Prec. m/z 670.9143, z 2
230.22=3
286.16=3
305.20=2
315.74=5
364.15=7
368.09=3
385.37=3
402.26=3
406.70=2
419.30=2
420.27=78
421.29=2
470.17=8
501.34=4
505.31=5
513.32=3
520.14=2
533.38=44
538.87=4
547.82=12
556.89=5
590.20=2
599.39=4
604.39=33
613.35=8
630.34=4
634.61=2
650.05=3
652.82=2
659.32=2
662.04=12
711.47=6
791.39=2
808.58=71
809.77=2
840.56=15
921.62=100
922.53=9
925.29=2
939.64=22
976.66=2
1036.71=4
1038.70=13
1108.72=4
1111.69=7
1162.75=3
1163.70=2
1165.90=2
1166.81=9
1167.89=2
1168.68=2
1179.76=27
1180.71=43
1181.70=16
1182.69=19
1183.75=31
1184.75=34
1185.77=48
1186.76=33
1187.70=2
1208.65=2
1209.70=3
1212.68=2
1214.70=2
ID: [TMTpro]-DLPPLVVQR, probability 99%
Modifications: a TMTpro tag on the N-terminus
Molecular formula: C55[13C]7H106N14[15N]2O16
Backbone bonds with an ion: 7 of 8
Protein match: Biogenesis of lysosome-related organelles complex 1 subunit 3 (BLOC1S3, Q6QNY0)
Taxon: Homo sapiens
Observed mass: 1339.814 Da
Residues whose order the peaks leave open: P4-L5
Interpreted peaks: 921.62 (y8), 420.27 (b1), 808.58 (y7), 533.38 (b2), 939.64 (b6), 840.56 (b5), 1038.70 (b7), 662.04 (p-H2O^2+), 1166.81 (b8), 922.53 (y8 13C), 613.35 (b3-NH3), 711.47 (y6), 505.31 (a2), 501.34 (y4), 630.34 (b3), 385.37 (y3-NH3), 402.26 (y3), 286.16 (y2-NH3), 809.77 (y7 13C), 1167.89 (b8 13C), 421.29 (b1 13C)

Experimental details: Sample origin: Homo sapiens. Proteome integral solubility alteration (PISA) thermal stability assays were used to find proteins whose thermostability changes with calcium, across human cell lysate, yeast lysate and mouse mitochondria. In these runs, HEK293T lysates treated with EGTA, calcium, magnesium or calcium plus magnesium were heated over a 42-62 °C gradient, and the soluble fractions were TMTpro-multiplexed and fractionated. Sample details: strain: HEK293T; material: cell lysate, soluble fraction after heating; treatment: thermal gradient 42-62 °C (PISA); fraction: 3. The proteins underwent trypsin digestion. Acquisition: CID on Orbitrap Eclipse. Fragment masses are of low resolution, good to about 0.5 m/z.